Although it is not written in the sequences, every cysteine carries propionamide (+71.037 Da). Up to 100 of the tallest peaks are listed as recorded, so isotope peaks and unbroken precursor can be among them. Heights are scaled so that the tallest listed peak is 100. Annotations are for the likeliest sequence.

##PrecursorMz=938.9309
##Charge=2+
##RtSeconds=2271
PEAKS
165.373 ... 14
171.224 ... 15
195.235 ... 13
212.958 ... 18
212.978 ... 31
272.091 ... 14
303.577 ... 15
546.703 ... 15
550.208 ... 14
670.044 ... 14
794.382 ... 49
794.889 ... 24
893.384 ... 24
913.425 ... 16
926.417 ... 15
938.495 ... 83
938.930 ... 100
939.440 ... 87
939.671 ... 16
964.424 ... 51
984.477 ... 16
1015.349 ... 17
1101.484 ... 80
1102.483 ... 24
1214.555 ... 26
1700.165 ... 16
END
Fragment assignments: 893.384 y8, 964.424 y9 +A, 1101.484 y10 +H, 1214.555 y11 +I, 794.382 y14++ +PYL, 550.208 b5, 913.425 b8 +LIH, 984.477 b9 +A, 272.091 b3-H2O, 938.930 precursor++, 794.889 y14++ isotope, 1102.483 y10 isotope
ID: DSSPYLIHAEGSEENTK, probability 90%
Calculated monoisotopic mass: 1875.8487 Da
Cleavages seen: 6 of 16
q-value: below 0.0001
From protein: Malonate--CoA ligase ACSF3, mitochondrial (ACSF3, Q58DN7)
Position in protein: 397-413
Taxon: Bos taurus
Precursor neutral mass: 1875.847 Da
Order taken from the database: D1-S3, P4-Y5, E10-K17

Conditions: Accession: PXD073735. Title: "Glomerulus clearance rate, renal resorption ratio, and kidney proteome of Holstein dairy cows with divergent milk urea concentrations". Origin (species): Bos taurus. Recorded for this sample: strain: German Holstein; material: kidney cortex and medulla; medium: total mixed ration, 15% crude protein. Enzyme used for proteolysis: trypsin. MS/MS acquired on Q Exactive HF.